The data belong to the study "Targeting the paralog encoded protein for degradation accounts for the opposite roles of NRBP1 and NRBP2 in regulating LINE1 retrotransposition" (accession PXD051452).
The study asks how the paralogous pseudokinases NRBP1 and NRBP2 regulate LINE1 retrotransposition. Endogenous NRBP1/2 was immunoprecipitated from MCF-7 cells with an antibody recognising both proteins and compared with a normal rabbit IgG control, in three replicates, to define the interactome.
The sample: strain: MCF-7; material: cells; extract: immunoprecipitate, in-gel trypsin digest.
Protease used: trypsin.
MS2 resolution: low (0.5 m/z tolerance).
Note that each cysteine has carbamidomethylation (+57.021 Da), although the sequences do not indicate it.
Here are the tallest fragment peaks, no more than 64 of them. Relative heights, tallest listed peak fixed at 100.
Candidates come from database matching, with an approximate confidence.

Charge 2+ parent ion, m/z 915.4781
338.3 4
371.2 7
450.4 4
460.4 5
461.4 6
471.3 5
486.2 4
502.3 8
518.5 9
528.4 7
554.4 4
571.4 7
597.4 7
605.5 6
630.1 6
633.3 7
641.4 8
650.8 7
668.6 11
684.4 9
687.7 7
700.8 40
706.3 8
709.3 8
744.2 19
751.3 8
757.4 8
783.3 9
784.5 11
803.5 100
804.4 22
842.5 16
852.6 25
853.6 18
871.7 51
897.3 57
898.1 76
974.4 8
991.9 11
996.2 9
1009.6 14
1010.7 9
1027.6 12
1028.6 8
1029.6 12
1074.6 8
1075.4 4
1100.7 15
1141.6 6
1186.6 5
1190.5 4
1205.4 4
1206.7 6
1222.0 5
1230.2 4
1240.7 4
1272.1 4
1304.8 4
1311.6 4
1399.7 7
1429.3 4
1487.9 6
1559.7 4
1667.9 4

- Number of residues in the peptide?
  16 amino acid residues.

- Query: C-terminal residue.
  Arginine (R).

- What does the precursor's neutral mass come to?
  Evaluating 2 × (m/z − 1.00728) gives 1828.942 Da.

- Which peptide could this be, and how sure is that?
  {"ETLSPLCLIPM(+15.99)VTSPR": 0.99}

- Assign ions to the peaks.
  {"y4": 460.4, "b5": 528.4, "b6": 641.4, "y12 2+": 700.8, "y6": 706.3, "y13 2+": 744.2, "b7-H2O": 783.3, "y7": 803.5, "y7 iso1": 804.4, "b9-H2O": 1009.6, "b9-H2O iso1": 1010.7, "b9": 1027.6, "b9 iso1": 1028.6, "y9": 1029.6, "y12": 1399.7}